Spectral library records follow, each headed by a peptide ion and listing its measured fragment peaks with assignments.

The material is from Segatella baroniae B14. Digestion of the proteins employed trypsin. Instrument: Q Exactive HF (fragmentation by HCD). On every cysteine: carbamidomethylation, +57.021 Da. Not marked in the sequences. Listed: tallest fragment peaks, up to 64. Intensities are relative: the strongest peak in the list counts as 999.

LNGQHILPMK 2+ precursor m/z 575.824
84.081   146 (immonium K-NH3)
86.097   498 (immonium L/I)
101.108   17 (immonium K)
110.072   35 (immonium H)
129.102   219 (y1-H2O)
130.086   140 (y1-NH3)
136.076   55
143.828   17
147.113   285 (y1)
183.113   49
199.108   18
200.140   18 (a2)
201.105   29
201.123   233
211.108   31 (b2-NH3)
216.134   156
228.134   57 (b2)
229.119   492
234.145   999
260.197   17
278.153   65 (y2)
285.156   28 (b3)
297.181   18
302.184   18
314.206   28
316.149   20
323.144   20 (int(GQH))
329.218   30
342.202   219
346.223   28
347.229   343
364.235   28 (int(HIL))
369.720   33 (y6++)
375.206   294 (y3)
380.708   18
411.224   28
429.235   111
436.231   40 (int(GQHI))
445.205   17
460.313   108
462.261   45 (y8++)
488.290   93 (y4)
502.263   19
510.769   31 (y9-NH3++)
519.281   61 (y9++)
522.278   33 (a5)
524.764   20
533.243   28 (b5-NH3)
549.314   45
550.271   79 (b5)
557.330   70
558.314   72
567.313   35 (parent-NH3++)
601.376   31 (y5)
618.337   18
635.362   39 (a6)
646.332   42 (b6-NH3)
663.357   130 (b6)
738.432   54 (y6)
748.444   18 (a7)
759.418   33 (b7-NH3)
776.442   91 (b7)
923.515   49 (y8)
1037.560   20 (y9)
Reliability: 99%

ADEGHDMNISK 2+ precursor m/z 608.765
84.081   542 (immonium K-NH3)
86.097   531 (immonium L/I)
101.108   68 (immonium K)
102.055   166 (immonium E)
110.071   235 (immonium H)
112.051   72
129.102   648 (y1-H2O)
130.086   402 (y1-NH3)
136.076   84
141.065   152
147.113   597 (y1)
159.077   174 (a2)
175.118   114
187.071   377 (b2)
195.087   83 (int(GH))
198.123   60
199.108   84
216.135   236 (y2-H2O)
216.490   61
234.145   999 (y2)
245.077   69 (int(DE))
301.210   56
310.112   73 (int(GHD))
324.128   60 (int(EGH))
347.229   103 (y3)
361.117   97 (int(DMN))
421.146   97
422.703   346 (y7++)
433.694   74
439.156   73 (int(DEGH))
451.213   415 (y8++)
461.269   112 (y4)
482.199   197 (a5)
506.728   373 (y9-H2O++)
510.198   166 (b5)
515.735   411 (y9++)
526.709   60 (b10-H2O++)
535.710   57 (b10++)
544.318   77
555.196   77
573.251   292 (y10++)
591.248   73
592.319   202
599.762   229 (parent-H2O++)
611.254   70
625.220   260 (b6)
666.227   113
668.283   77
684.235   116
707.338   473 (y6)
756.259   226 (b7)
799.261   64
825.286   60
842.320   95
844.396   213 (y7)
852.289   80 (b8-H2O)
853.278   83 (b8-NH3)
870.304   845 (b8)
901.423   229 (y8)
955.396   73 (a9)
983.381   287 (b9)
1030.457   94 (y9)
1052.399   78 (b10-H2O)
1070.423   60 (b10)
Reliability: 99%

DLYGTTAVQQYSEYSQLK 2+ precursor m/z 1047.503
185.092   107
201.123   427 (a2)
216.098   73 (int(SQ))
221.092   94 (int(YG))
224.102   85
229.118   280 (b2)
242.114   92
256.129   78
260.196   147 (y2)
285.145   67
304.128   164 (int(YGT-H2O))
313.150   128
322.139   97 (int(YGT))
331.161   94 (int(GTTA))
362.174   108
371.228   95 (y3-NH3)
380.144   64 (int(YSE))
383.191   86
387.165   104
388.254   101 (y3)
392.183   135 (b3)
405.175   81
412.218   93
430.230   73
449.205   181 (b4)
475.287   518 (y4)
476.213   92
490.191   64
522.256   84 (a5)
532.239   141 (b5-H2O)
546.255   89
550.250   105 (b5)
575.283   89
601.223   69
615.276   179
633.287   222 (b6-H2O)
638.350   500 (y5)
658.327   73
660.298   68
686.314   316
704.324   344 (b7-H2O)
708.319   65
722.337   183 (b7)
767.392   252 (y6)
785.383   106
803.393   173 (b8-H2O)
821.402   98 (b8)
854.424   692 (y7)
1017.487   738 (y8)
1127.527   116 (y9-H2O)
1128.521   311 (y9-NH3)
1145.545   554 (y9)
1238.575   75
1239.562   73
1255.597   196 (y10-H2O)
1256.580   664 (y10-NH3)
1273.605   999 (y10)
1355.649   79 (y11-NH3)
1372.673   848 (y11)
1426.687   68 (y12-NH3)
1443.709   543 (y12)
1544.759   458 (y13)
1645.804   109 (y14)
1702.827   232 (y15)
Reliability: 99%